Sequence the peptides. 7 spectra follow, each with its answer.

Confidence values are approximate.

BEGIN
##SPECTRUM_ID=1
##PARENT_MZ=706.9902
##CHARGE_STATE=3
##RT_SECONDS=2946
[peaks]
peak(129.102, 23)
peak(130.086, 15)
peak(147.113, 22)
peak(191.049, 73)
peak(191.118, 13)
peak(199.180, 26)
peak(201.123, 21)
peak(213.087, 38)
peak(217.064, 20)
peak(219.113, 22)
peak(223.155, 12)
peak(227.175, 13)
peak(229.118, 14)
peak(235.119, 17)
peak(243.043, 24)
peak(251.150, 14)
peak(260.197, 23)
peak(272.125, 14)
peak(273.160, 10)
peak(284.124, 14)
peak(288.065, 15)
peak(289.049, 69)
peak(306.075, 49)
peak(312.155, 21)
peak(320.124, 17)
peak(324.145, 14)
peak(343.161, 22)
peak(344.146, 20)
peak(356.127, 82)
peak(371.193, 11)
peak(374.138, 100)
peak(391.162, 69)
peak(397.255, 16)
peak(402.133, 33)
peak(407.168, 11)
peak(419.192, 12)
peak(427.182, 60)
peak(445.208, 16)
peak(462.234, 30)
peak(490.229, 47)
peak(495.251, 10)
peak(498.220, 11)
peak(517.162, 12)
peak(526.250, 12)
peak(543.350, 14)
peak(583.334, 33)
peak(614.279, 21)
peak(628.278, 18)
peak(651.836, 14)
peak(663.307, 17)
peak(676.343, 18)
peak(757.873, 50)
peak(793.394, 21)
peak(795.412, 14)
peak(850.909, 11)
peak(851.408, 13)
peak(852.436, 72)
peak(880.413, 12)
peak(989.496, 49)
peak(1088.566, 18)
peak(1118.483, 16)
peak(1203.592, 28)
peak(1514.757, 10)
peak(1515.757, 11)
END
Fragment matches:
m/z 147.113: y1
m/z 260.197: y2
m/z 397.255: y3
m/z 583.334: y4
m/z 795.412: y6
m/z 852.436: y7
m/z 989.496: y8
m/z 495.251: y8(2+)
m/z 1088.566: y9
m/z 1203.592: y10
m/z 651.836: y11(2+)
m/z 757.873: y13(2+)
m/z 793.394: y14(2+)
m/z 850.909: y15(2+)
m/z 191.049: b1
m/z 306.075: b2
m/z 129.102: y1-H2O
m/z 130.086: y1-NH3
m/z 288.065: b2-H2O
m/z 391.162: a3
m/z 284.124: int DAP
m/z 312.155: int PDV
m/z 344.146: int DID
m/z 407.168: int HGPD
m/z 427.182: int PDVD
m/z 526.250: int PDVDV
m/z 663.307: int PDVDVH
m/z 851.408: y15(2+) M+1
Top hit: [Carbamyl]-M[Oxidation]DIDAPDVDVHGPDWHLK
Probability correct: 0.99
Species: Homo sapiens
Observed mass: 2117.949 Da
Residues whose order the peaks leave open: P6-D7, P13-D14

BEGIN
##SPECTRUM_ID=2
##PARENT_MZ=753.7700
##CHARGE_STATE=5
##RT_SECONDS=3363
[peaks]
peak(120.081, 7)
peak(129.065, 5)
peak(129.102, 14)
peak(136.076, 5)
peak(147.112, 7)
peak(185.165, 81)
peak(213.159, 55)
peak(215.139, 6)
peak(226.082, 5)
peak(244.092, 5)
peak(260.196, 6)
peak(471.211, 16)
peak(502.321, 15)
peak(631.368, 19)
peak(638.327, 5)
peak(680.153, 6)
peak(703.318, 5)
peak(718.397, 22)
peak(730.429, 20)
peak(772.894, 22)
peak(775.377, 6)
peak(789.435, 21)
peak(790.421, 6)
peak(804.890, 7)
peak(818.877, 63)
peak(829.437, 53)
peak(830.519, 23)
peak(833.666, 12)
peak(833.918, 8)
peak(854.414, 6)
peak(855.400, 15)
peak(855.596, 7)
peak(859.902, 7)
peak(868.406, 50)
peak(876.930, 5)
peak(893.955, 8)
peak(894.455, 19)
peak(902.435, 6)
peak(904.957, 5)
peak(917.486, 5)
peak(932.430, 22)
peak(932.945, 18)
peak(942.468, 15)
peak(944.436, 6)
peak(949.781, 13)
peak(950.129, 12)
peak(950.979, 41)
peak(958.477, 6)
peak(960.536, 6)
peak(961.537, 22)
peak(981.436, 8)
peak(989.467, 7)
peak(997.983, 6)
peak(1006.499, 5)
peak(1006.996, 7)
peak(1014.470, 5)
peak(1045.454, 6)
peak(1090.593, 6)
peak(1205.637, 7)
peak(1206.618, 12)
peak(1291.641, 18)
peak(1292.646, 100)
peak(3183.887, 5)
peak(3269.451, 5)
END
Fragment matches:
m/z 147.112: y1
m/z 260.196: y2
m/z 502.321: y4
m/z 631.368: y5
m/z 718.397: y6
m/z 789.435: y7
m/z 917.486: y8
m/z 772.894: y13(2+)
m/z 829.437: y14(2+)
m/z 893.955: y15(2+)
m/z 950.979: y16(2+)
m/z 818.877: b14(2+)
m/z 868.406: b15(2+)
m/z 932.430: b16(2+)
m/z 989.467: b17(2+)
m/z 949.781: b24(3+)
m/z 129.102: y1-H2O
m/z 942.468: y16-NH3(2+)
m/z 1006.499: y17-NH3(2+)
m/z 859.902: b15-NH3(2+)
m/z 1045.454: b18-NH3(2+)
m/z 894.455: y15(2+) M+1
m/z 1006.996: y17-NH3(2+) M+1
Top hit: GEKEQQEAIEHIDEVQNEIDRLNEQASEEILK with an M+1 precursor
Probability correct: 0.90
Species: Homo sapiens
Observed mass: 3763.814 Da (M+1 peak)
Residues whose order the peaks leave open: G1-E14, D20-E24, E29-I30

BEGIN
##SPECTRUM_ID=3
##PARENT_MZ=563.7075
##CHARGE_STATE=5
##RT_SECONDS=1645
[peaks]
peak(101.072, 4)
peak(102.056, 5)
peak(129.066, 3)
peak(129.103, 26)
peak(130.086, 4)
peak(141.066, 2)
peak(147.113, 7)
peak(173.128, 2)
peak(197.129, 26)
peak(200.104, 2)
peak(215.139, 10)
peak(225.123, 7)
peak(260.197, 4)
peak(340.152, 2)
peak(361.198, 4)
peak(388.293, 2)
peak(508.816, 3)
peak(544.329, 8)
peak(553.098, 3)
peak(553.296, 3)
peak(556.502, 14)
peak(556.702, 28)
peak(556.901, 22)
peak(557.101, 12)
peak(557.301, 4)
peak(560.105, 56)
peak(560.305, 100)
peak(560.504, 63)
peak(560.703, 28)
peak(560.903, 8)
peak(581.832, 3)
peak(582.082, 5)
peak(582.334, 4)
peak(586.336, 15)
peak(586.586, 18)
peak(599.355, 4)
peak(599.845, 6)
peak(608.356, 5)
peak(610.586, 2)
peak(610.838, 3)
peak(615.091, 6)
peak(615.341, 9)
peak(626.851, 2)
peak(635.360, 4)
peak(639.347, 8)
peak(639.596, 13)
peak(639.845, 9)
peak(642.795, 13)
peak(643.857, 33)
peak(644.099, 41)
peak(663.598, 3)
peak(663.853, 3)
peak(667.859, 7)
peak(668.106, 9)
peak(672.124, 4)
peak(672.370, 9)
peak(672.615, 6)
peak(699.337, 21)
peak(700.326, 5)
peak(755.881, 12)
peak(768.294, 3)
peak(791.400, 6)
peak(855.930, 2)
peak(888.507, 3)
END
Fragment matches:
m/z 147.113: y1
m/z 260.197: y2
m/z 388.293: y3
m/z 888.507: y7
m/z 508.816: y8(2+)
m/z 544.329: y9(2+)
m/z 608.356: y10(2+)
m/z 129.103: y1-H2O
m/z 130.086: y1-NH3
m/z 599.355: y10-H2O(2+)
m/z 599.845: y10-NH3(2+)
m/z 635.360: y11-NH3(2+)
m/z 225.123: b2-H2O
m/z 340.152: b3-H2O
m/z 642.795: b11-H2O(2+)
m/z 699.337: b12-H2O(2+)
m/z 755.881: b13-H2O(2+)
m/z 791.400: b14-H2O(2+)
m/z 855.930: b15-NH3(2+)
m/z 102.056: a1
m/z 215.139: a2
m/z 560.105: parent-H2O(5+)
m/z 560.305: parent-NH3(5+)
m/z 101.072: Imm-Q
m/z 560.504: parent-NH3(5+) M+1
m/z 560.703: parent-NH3(5+) M+2
m/z 560.903: parent-NH3(5+) M+3
Top hit: ELDDTRASREEILAQAKENEKKLK
Probability correct: 0.90
Species: Homo sapiens
Observed mass: 2813.501 Da
Residues whose order the peaks leave open: E1-A14, E18-K21

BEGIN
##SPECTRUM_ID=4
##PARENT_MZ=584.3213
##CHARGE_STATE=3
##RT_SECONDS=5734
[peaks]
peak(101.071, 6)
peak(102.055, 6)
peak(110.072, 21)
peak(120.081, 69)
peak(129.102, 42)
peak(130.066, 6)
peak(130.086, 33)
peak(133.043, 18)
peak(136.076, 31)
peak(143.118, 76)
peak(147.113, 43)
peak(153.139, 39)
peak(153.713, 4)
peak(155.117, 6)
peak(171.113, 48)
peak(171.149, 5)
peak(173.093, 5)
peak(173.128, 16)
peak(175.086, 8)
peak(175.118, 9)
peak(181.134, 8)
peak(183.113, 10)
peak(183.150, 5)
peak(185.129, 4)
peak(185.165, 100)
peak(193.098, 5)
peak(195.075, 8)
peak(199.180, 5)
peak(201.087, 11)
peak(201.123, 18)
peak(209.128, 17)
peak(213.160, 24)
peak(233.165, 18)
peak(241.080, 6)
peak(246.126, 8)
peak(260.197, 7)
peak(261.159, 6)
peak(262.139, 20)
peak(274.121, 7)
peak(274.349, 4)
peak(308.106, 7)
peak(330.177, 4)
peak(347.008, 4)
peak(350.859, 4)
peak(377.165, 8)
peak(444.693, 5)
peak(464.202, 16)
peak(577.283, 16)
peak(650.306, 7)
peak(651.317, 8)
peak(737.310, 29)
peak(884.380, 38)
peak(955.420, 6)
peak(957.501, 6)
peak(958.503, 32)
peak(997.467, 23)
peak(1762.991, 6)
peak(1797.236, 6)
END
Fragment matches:
m/z 147.113: y1
m/z 262.139: y2
m/z 377.165: y3
m/z 464.202: y4
m/z 577.283: y5
m/z 737.310: y6
m/z 884.380: y7
m/z 997.467: y8
m/z 129.102: y1-H2O
m/z 130.086: y1-NH3
m/z 120.081: Imm-F
m/z 133.043: Imm-C(cam)
Top hit: [Carbamyl]-KRKKAVLFC[Carbamidomethyl]LSDDK
Probability correct: 0.90
Species: Homo sapiens
Observed mass: 1749.942 Da
Residues whose order the peaks leave open: K1-V6

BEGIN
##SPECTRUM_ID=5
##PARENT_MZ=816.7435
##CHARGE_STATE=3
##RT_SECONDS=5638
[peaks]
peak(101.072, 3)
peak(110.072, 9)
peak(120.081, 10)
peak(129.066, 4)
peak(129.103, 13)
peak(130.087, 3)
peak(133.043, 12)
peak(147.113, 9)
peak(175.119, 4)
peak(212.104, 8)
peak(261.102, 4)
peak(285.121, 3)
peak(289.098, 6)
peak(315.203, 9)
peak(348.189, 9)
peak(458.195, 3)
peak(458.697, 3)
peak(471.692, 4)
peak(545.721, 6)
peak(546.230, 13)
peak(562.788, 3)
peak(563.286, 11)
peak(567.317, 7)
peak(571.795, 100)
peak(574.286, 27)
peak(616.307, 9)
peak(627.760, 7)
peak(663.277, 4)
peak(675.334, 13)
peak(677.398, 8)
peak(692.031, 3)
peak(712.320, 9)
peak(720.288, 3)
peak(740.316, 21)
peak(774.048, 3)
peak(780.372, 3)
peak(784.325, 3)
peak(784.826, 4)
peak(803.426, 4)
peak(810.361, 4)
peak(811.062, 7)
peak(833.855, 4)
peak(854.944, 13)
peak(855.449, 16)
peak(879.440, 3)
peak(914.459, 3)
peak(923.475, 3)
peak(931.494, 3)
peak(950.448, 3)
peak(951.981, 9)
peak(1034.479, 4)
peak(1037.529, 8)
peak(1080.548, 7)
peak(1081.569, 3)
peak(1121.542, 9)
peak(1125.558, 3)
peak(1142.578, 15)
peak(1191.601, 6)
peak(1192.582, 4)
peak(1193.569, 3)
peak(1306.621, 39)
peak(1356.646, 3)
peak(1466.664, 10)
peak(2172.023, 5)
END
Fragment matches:
m/z 147.113: y1
m/z 348.189: y3
m/z 574.286: y5
m/z 675.334: y6
m/z 803.426: y7
m/z 931.494: y8
m/z 1142.578: y10
m/z 571.795: y10(2+)
m/z 854.944: y15(2+)
m/z 923.475: y16(2+)
m/z 951.981: y17(2+)
m/z 1080.548: y20(2+)
m/z 774.048: y21(3+)
m/z 129.066: b2
m/z 289.098: b3
m/z 546.230: b6
m/z 740.316: b8
m/z 950.448: b10
m/z 1191.601: b12
m/z 1306.621: b13
m/z 129.103: y1-H2O
m/z 130.087: y1-NH3
m/z 914.459: y8-NH3
m/z 1125.558: y10-NH3
m/z 562.788: y10-H2O(2+)
m/z 563.286: y10-NH3(2+)
m/z 101.072: a2
m/z 261.102: a3
m/z 712.320: a8
m/z 811.062: parent-NH3(3+)
m/z 212.104: int PN
m/z 567.317: int PIQLD
m/z 110.072: Imm-H
m/z 133.043: Imm-C(cam)
m/z 855.449: y15(2+) M+1
Top hit: AGC[Carbamidomethyl]SGLGHPIQLDPNQKTPENSK
Probability correct: 0.99
Species: Homo sapiens
Observed mass: 2447.209 Da
Residues whose order the peaks leave open: A1-G2, S4-L6, P9-I10, Q11-L12, P14-N15, P19-E20, N21-S22

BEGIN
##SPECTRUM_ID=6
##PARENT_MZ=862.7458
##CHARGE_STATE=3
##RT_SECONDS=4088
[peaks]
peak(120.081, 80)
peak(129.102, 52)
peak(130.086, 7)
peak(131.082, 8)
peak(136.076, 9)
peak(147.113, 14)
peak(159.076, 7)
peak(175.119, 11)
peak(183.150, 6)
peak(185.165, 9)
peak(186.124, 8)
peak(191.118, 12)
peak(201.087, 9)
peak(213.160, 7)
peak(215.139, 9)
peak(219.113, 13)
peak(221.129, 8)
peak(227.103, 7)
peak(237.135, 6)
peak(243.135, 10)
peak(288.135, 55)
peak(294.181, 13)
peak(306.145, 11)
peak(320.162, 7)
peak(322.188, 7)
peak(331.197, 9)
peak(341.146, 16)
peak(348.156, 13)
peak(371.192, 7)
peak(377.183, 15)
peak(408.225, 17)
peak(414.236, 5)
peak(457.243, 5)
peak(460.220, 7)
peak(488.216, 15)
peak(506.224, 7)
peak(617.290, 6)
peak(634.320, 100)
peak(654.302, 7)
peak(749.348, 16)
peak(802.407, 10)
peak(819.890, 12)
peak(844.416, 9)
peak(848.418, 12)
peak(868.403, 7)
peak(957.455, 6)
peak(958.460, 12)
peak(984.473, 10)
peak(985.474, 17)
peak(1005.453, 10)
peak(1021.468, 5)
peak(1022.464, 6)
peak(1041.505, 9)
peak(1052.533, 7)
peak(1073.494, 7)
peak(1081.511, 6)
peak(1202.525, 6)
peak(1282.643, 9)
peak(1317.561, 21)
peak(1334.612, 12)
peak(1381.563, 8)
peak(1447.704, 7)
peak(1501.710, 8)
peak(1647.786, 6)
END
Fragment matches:
m/z 147.113: y1
m/z 294.181: y2
m/z 408.225: y3
m/z 634.320: y5
m/z 749.348: y6
m/z 848.418: y7
m/z 985.474: y8
m/z 1501.710: y12
m/z 819.890: y13(2+)
m/z 984.473: y16(2+)
m/z 159.076: b2
m/z 306.145: b3
m/z 377.183: b4
m/z 506.224: b5
m/z 129.102: y1-H2O
m/z 130.086: y1-NH3
m/z 617.290: y5-NH3
m/z 288.135: b3-H2O
m/z 488.216: b5-H2O
m/z 131.082: a2
m/z 191.118: int FA-CO
m/z 201.087: int AQ[Deamidated]
m/z 215.139: int Q[Deamidated]L-CO
m/z 219.113: int FA
m/z 227.103: int PE
m/z 237.135: int HV
m/z 243.135: int Q[Deamidated]L
m/z 320.162: int TFA
m/z 341.146: int PEN
m/z 348.156: int FAQ[Deamidated]
m/z 120.081: Imm-F
Top hit: GTFAQ[Deamidated]LSELHC[Carbamidomethyl]DKLHVDPENFK
Probability correct: 0.98
Observed mass: 2585.216 Da
Residues whose order the peaks leave open: G1-T2, S7-L9, C11-L14, P18-E19

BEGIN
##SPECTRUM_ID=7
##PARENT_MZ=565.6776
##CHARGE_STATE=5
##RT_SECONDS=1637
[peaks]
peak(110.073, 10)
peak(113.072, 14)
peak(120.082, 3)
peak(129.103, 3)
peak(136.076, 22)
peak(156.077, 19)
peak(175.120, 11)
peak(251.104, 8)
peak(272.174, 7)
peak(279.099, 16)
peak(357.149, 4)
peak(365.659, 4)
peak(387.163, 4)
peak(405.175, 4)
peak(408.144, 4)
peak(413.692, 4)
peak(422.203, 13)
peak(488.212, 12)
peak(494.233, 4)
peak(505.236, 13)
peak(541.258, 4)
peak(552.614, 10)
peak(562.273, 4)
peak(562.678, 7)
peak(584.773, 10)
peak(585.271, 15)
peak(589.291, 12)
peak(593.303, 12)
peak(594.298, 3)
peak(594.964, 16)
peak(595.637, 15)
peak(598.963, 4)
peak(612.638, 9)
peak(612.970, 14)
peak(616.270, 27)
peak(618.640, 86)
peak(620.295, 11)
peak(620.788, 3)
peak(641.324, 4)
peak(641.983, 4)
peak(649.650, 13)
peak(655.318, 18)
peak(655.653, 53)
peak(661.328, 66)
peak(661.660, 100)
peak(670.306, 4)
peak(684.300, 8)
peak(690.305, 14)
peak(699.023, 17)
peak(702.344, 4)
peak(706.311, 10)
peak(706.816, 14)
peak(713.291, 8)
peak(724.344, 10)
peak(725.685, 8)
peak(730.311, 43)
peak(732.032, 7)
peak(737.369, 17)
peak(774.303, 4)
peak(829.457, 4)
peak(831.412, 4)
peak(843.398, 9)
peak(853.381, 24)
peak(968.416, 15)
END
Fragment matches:
m/z 175.120: y1
m/z 594.964: y13(3+)
m/z 618.640: y14(3+)
m/z 661.328: y15(3+)
m/z 699.023: y16(3+)
m/z 387.163: b3
m/z 488.212: b4
m/z 616.270: b5
m/z 730.311: b6
m/z 365.659: b6(2+)
m/z 843.398: b7
m/z 422.203: b7(2+)
m/z 713.291: b6-NH3
m/z 357.149: b6-NH3(2+)
m/z 413.692: b7-NH3(2+)
m/z 706.311: b12-NH3(2+)
m/z 562.273: parent-NH3(5+)
m/z 120.082: Imm-F
m/z 136.076: Imm-Y
m/z 661.660: y15(3+) M+1
m/z 706.816: b12-NH3(2+) M+1
Top hit: DRDTQNLQAQEEEREFYNARRR
Probability correct: 0.90
Species: Homo sapiens
Observed mass: 2823.352 Da
Residues whose order the peaks leave open: D1-D3, Q10-R21

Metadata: This one is from Homo sapiens. The digesting enzyme was trypsin. Ion dissociation was performed by HCD.